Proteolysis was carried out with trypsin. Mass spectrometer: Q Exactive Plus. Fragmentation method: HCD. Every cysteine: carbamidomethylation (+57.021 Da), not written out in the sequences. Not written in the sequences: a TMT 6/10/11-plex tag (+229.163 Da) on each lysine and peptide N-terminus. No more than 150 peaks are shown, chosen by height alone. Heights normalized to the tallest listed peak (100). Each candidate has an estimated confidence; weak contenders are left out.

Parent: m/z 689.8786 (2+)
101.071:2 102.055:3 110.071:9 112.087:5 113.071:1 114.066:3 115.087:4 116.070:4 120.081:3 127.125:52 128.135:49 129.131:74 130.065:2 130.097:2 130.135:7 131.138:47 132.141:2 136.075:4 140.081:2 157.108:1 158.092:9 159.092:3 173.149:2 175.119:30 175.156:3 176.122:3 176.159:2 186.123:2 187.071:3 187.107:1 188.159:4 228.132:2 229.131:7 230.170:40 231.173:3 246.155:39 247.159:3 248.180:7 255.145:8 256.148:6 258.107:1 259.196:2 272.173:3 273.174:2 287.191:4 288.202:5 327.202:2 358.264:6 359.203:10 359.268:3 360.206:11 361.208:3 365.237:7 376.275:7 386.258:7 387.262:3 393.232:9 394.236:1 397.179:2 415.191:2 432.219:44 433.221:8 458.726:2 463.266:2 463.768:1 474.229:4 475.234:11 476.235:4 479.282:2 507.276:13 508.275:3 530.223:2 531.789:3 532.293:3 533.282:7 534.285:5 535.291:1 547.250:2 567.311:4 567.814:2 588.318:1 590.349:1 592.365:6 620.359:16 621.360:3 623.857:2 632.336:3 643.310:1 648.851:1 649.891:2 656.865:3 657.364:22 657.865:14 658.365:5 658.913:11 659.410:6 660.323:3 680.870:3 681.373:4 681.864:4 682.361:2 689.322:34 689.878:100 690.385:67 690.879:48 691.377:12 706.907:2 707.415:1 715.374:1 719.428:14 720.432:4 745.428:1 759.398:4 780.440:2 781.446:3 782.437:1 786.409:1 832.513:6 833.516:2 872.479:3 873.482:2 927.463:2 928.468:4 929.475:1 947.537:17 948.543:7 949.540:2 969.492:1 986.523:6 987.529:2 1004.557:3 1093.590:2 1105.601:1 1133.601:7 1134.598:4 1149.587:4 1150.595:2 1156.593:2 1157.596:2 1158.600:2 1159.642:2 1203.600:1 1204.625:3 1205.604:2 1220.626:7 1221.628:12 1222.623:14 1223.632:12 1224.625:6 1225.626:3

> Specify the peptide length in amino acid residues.
It has 10 residues.

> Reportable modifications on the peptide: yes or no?
No, there is none to report.

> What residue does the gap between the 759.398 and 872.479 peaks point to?
Between the peaks lies a gap of 113.081, matching leucine or isoleucine (L/I), for which the residue mass is 113.084.

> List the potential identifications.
{"YNIVLDGEAR": "99%"}

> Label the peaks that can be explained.
ion	m/z
precursor^2	689.878
tag reporter	129.131
precursor^2 M+1	690.385
tag reporter	127.125
tag reporter	128.135
tag reporter	131.138
y(4)	432.219
tag ion	230.170
y(2)	246.155
y(1)	175.119
b(6)	947.537
b(3)	620.359
b(4)	719.428
b(2)	507.276
y(1)-NH3	158.092
b(1)	393.232
y(4) M+1	433.221
tag reporter	130.135
a(1)	365.237
b(8)	1133.601
y(2)-NH3	229.131
b(6) M+1	948.543
a(3)	592.365
y(9)	986.523
b(5)	832.513
imm R-NH3	112.087
precursor-H2O^2 M+1	681.373
y(7)	759.398
b(8) M+1	1134.598
imm Y	136.075
b(4) M+1	720.432
b(3) M+1	621.360
y(8)	872.479
imm E	102.055
y(2) M+1	247.159
y(6)	660.323
y(1) M+1	176.122
precursor-H2O^2	680.870
b(7)	1004.557
b(2) M+1	508.275
tag ion M+1	231.173
int. GE	187.071
y(4)-NH3	415.191
y(9) M+1	987.529
a(2)	479.282
b(6) M+2	949.540
y(5)	547.250
y(8) M+1	873.482
int. NIV	327.202
tag reporter M+1	132.141
y(5)-NH3	530.223
b(5) M+1	833.516
int. NI	228.132
y(9)-NH3	969.492
a(8)	1105.601
y(6)-NH3	643.310
y(1)-H2O	157.108
b(1) M+1	394.236
int. GEA	258.107

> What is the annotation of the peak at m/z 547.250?
That peak, m/z 547.250, is y(5): the last 5 residues (DGEAR), charge 1+.

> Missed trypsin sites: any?
No missed cleavages.

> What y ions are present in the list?
y1, y2, y4, y5, y6, y7, y8 and y9.